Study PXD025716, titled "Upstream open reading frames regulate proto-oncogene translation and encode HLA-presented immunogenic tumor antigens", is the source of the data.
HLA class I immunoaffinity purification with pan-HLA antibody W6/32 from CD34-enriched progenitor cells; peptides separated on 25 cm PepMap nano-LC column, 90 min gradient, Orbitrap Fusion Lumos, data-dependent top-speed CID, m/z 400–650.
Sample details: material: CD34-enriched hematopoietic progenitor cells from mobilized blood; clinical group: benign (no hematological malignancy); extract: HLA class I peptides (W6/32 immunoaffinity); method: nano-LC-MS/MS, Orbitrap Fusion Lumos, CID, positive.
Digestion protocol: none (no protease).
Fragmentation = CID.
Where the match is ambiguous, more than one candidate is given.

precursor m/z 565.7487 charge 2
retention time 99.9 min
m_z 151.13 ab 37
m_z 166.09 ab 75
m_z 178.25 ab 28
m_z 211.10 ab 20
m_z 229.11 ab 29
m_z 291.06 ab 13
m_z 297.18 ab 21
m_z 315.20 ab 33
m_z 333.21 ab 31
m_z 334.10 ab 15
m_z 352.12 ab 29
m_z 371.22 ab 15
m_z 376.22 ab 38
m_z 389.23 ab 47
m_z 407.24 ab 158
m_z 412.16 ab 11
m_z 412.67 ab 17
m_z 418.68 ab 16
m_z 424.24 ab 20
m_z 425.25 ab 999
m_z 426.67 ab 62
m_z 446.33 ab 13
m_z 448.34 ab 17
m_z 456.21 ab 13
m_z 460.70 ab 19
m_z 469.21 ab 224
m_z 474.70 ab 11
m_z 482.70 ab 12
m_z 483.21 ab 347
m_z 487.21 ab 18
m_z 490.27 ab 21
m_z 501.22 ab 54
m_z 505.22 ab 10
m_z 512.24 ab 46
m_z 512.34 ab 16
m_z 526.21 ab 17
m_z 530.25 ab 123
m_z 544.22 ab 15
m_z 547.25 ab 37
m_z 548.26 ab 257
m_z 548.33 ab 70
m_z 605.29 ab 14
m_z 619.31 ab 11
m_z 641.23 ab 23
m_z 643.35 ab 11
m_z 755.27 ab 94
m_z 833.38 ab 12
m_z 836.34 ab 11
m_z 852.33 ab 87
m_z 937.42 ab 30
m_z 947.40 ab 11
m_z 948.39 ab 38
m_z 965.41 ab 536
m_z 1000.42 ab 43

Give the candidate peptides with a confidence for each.
(pyro)-QWNNDNPLF [0.99]

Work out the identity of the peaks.
y1: 166.09
y3: 376.22
b3: 412.16
y4: 490.27
b4: 526.21
y5: 605.29
b5: 641.23
b6: 755.27
y7: 833.38
b7: 852.33
a8: 937.42
b8-H2O: 947.40
b8-NH3: 948.39
b8: 965.41

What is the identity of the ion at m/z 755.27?
m/z 755.27: b6, the first 6 residues (QWNNDN), charge 1+.

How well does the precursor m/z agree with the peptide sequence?
We calculate m/z 565.7487, so the error is 0.0 ppm.